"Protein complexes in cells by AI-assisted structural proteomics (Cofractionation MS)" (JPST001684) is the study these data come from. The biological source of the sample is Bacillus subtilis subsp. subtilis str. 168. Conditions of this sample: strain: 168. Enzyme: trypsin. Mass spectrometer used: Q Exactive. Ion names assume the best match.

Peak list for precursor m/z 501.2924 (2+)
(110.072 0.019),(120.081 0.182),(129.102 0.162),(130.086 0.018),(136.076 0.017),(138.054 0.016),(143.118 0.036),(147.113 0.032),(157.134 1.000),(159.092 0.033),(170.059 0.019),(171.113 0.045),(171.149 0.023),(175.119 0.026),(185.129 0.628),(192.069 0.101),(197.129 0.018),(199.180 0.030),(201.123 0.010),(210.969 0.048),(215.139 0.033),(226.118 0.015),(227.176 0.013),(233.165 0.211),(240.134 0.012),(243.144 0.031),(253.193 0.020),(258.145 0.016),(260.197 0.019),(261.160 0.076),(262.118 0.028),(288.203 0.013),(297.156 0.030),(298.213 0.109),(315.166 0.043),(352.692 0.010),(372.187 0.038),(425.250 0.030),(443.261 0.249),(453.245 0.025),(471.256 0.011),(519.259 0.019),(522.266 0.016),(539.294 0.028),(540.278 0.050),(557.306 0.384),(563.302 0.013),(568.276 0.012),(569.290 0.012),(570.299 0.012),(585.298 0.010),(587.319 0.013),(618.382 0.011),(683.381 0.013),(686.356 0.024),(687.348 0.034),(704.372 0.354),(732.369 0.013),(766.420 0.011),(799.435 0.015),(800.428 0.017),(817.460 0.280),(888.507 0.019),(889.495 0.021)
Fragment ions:
y1 +K: 147.113
y3 +E(-h2o)G: 315.166
y4 +K: 443.261
y5 +N: 557.306
y6 +F: 704.372
y6 2+: 352.692
y7 +L: 817.460
b2 +AI: 185.129
b3 +L: 298.213
y1-H2O: 129.102
y1-NH3: 130.086
y3-H2O: 297.156
y4-H2O: 425.250
y5-H2O: 539.294
y5-NH3: 540.278
y6-H2O: 686.356
y6-NH3: 687.348
y7-NH3: 800.428
a2: 157.134
IL-CO internal: 199.180
IL internal: 227.176
LF-CO internal: 233.165
KE(-h2o) internal: 240.134
NK internal: 243.144
LF internal: 261.160
FN internal: 262.118
imm(F): 120.081
Best candidate: AILFNKE(-h2o)GK
P(correct): 0.85
Alternatives: n/a
Modified residues: dehydration on E7; Chemical formula: C47H76N12O12; Calculated mass: 1000.5706 Da; Error: -0.3 ppm; Share of listed intensity explained: 83%; Backbone bonds with an ion: 6 of 8; Source protein: Glycerol kinase (glpK, P18157); Position in protein: 17-25; Neutral mass: 1000.570 Da; Order taken from the database: A1-I2, E7-G8